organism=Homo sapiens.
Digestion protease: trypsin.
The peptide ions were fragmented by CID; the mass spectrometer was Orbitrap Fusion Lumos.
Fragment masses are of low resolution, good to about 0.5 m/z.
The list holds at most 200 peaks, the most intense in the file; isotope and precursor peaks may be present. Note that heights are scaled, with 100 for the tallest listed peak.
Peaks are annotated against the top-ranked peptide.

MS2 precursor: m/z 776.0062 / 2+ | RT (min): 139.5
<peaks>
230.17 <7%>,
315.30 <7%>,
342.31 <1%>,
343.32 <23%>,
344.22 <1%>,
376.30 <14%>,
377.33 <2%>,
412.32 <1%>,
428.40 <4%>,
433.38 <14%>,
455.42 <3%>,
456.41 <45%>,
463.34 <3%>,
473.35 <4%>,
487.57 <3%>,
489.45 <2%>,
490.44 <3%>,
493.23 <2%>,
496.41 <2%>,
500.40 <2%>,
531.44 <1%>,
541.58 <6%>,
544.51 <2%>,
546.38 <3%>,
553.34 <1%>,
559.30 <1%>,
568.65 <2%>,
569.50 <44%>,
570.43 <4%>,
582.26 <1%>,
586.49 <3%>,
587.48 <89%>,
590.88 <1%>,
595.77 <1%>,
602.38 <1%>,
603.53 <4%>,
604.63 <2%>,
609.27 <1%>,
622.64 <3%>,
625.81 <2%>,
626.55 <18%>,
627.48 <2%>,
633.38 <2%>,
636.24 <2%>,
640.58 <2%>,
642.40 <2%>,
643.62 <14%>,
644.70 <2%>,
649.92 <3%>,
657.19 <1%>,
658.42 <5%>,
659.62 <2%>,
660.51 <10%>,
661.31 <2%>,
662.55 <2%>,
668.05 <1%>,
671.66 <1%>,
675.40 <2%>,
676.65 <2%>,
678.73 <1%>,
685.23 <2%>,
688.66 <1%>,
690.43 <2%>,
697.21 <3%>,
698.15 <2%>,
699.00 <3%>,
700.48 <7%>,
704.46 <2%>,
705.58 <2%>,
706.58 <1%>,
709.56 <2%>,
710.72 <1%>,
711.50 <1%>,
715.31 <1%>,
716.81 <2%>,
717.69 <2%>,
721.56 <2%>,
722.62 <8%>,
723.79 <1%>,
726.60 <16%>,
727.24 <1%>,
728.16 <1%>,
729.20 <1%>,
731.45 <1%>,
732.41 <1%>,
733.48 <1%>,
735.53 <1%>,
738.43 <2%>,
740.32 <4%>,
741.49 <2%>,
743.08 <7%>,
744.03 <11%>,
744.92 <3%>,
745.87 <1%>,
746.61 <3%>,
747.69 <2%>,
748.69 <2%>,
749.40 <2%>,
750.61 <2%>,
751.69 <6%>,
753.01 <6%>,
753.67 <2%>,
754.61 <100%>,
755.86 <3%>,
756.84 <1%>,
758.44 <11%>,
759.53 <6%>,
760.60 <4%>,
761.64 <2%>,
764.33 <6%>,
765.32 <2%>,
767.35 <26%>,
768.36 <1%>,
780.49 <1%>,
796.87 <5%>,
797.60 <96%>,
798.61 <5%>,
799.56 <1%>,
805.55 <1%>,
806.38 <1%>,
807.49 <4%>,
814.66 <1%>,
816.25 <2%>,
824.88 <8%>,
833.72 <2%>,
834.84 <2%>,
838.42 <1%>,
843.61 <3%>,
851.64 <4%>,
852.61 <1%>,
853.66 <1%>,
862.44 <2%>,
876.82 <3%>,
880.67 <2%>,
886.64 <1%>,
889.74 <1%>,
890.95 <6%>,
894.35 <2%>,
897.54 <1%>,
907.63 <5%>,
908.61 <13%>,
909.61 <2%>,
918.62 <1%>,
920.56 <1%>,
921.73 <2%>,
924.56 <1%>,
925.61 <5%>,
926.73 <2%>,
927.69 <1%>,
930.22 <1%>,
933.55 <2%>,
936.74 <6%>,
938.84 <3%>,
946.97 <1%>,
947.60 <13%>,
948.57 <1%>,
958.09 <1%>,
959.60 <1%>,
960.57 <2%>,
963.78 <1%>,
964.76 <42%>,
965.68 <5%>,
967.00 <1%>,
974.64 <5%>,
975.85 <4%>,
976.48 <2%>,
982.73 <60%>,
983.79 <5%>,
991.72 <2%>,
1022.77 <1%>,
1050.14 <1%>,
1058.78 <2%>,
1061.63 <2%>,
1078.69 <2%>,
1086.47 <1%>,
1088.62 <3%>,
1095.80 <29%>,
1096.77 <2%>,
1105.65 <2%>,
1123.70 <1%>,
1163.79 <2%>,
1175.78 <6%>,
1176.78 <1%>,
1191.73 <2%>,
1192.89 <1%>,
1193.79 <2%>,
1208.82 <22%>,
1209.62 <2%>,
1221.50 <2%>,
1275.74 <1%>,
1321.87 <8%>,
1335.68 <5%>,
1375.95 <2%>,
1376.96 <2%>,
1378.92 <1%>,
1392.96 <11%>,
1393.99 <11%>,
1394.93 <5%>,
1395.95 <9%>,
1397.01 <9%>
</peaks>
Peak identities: 376.30: y1 +K[TMT6plex], 490.44: y2 +N, 587.48: y3 +P, 700.48: y4 +L, 797.60: y5 +P, 925.61: y6 +Q, 982.73: y7 +G, 1095.80: y8 +I, 1208.82: y9 +L, 343.32: b1 +[TMT6plex]-L, 456.41: b2 +L, 569.50: b3 +I, 626.55: b4 +G, 754.61: b5 +Q, 851.64: b6 +P, 964.76: b7 +L, 1175.78: b9 +PN, 473.35: y2-NH3, 907.63: y6-H2O, 908.61: y6-NH3, 833.72: b6-H2O, 315.30: a1, 428.40: a2, 541.58: a3, 726.60: a5, 936.74: a7, 767.35: precursor-H2O²⁺, 377.33: y1 iso1, 627.48: b4 iso1, 798.61: y5 iso1, 852.61: b6 iso1, 909.61: y6-NH3 iso1, 926.73: y6 iso1, 983.79: y7 iso1, 1096.77: y8 iso1, 1176.78: b9 iso1, 1209.62: y9 iso1
Peptide matches: {"[TMT6plex]-LLIGQPLPNK[TMT6plex]": 0.99}
Modifications: a TMT 6/10/11-plex tag on the N-terminus and a TMT 6/10/11-plex tag on K10
Chemical formula: C67[13C]8H129N15[15N]2O17
Matched intensity: 61%
Backbone bonds with an ion: 9 of 9
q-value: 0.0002
Neutral mass: 1549.998 Da
Order taken from the database: none